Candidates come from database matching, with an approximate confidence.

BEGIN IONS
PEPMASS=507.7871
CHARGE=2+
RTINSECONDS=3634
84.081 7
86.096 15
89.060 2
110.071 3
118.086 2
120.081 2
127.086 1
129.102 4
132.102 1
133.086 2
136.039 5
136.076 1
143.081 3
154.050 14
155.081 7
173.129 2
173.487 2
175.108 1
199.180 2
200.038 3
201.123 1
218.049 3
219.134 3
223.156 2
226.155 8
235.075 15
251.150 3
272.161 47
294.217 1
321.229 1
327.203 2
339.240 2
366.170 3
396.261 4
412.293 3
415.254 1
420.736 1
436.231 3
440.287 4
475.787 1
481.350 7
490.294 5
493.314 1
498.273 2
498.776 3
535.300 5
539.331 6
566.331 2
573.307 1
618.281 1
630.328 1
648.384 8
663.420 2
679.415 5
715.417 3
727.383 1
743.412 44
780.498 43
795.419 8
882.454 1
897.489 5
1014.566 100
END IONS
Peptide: SM(ox)PKIGIPGV 99%
Elemental formula: C45H79N11O13S
Calculated monoisotopic mass: 1013.5580 Da
Intensity explained: 72%
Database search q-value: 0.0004
Interpreted peaks: {"118.086": "y1", "175.108": "y2", "272.161": "y3", "780.498": "y8", "235.075": "b2", "573.307": "b5", "630.328": "b6", "743.412": "b7", "420.736": "b8++", "897.489": "b9", "566.331": "b6-CH4SO", "679.415": "b7-CH4SO", "715.417": "a7", "475.787": "p-CH4SO++", "498.776": "p-H2O++", "1014.566": "p", "127.086": "internal PG-CO", "155.081": "internal PG", "226.155": "internal PK", "339.240": "internal PKI", "396.261": "internal PKIG", "412.293": "internal KIGI", "84.081": "immonium K-NH3", "86.096": "immonium L/I"}
Probably co-isolated: HIGQVIM(ox)SI [z=2] - y1 132.102, y2 219.134, b2 251.150, y3 366.170, b4 436.231, b5 535.300, b6 648.384, b7 795.419, b8 882.454

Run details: The sample originates from Homo sapiens. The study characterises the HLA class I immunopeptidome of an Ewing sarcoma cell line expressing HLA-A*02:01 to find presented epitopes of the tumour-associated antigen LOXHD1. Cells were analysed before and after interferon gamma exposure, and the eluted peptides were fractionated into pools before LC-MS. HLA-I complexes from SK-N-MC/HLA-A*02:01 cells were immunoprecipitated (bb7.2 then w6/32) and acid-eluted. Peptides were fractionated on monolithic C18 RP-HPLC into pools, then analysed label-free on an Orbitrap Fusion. Sample conditions: run type: fraction series; strain: SK-N-MC expressing HLA-A*02:01; material: cells; health: Ewing sarcoma; treatment: untreated; extract: HLA class I peptides (bb7.2 immunoprecipitation); fraction: 5. No protease step here; the peptides were measured undigested. Analysis was carried out on Orbitrap Fusion.